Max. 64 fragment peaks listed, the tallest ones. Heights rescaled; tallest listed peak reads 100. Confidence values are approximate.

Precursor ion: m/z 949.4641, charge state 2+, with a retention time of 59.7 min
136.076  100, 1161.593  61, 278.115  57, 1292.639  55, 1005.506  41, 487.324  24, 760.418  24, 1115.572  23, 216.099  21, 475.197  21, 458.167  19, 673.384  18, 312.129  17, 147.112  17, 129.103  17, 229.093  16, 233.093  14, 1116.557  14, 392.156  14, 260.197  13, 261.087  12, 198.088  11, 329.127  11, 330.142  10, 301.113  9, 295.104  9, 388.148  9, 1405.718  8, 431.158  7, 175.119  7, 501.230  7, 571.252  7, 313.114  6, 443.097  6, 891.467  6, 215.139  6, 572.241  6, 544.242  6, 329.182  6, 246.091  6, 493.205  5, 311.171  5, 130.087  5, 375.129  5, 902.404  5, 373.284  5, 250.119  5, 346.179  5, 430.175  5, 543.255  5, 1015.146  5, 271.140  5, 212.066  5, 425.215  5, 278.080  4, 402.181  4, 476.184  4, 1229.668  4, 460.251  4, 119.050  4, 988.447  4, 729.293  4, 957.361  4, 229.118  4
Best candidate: YNNTLMGVNMSGENLLK
Estimated confidence: 99%
Matched intensity: 76%
Cleavages seen: 13 of 16
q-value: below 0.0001
From protein: 5'-nucleotidase, C-terminal domain protein (Modular protein) (FUT82_02800, A0A0B7GW18)
Measured neutral mass: 1896.914 Da
Peak assignments:
136.076  100 <immonium Y>, 1161.593  61 <y11>, 278.115  57 <b2>, 1292.639  55 <y12>, 1005.506  41 <y9>, 487.324  24 <y4>, 760.418  24 <y7>, 1115.572  23 <?>, 216.099  21 <int NT>, 475.197  21 <b4-H2O>, 458.167  19 <?>, 673.384  18 <y6>, 312.129  17 <int NNT-H2O>, 147.112  17 <y1>, 129.103  17 <y1-H2O>, 229.093  16 <int NN>, 233.093  14 <?>, 1116.557  14 <?>, 392.156  14 <b3>, 260.197  13 <y2>, 261.087  12 <b2-NH3>, 198.088  11 <int NT-H2O>, 329.127  11 <?>, 330.142  10 <int NNT>, 301.113  9 <int GEN>, 295.104  9 <?>, 388.148  9 <int SGEN>, 1405.718  8 <y13>, 431.158  7 <?>, 175.119  7 <?>, 501.230  7 <?>, 571.252  7 <?>, 313.114  6 <?>, 443.097  6 <?>, 891.467  6 <y8>, 215.139  6 <int TL>, 572.241  6 <?>, 544.242  6 <?>, 329.182  6 <int NTL>, 246.091  6 <int NM>, 493.205  5 <b4>, 311.171  5 <int NTL-H2O>, 130.087  5 <y1-NH3>, 375.129  5 <b3-NH3>, 902.404  5 <?>, 373.284  5 <y3>, 250.119  5 <a2>, 346.179  5 <int TLM>, 430.175  5 <?>, 543.255  5 <?>, 1015.146  5 <?>, 271.140  5 <int GVN>, 212.066  5 <?>, 425.215  5 <?>, 278.080  4 <?>, 402.181  4 <int MGVN>, 476.184  4 <b4-NH3>, 1229.668  4 <?>, 460.251  4 <?>, 119.050  4 <?>, 988.447  4 <?>, 729.293  4 <?>, 957.361  4 <?>, 229.118  4 <?>

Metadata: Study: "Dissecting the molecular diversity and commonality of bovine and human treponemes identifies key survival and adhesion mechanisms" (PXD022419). Experimental condition: material: cell pellet. Cleaved with trypsin. The instrument in this experiment was Q Exactive.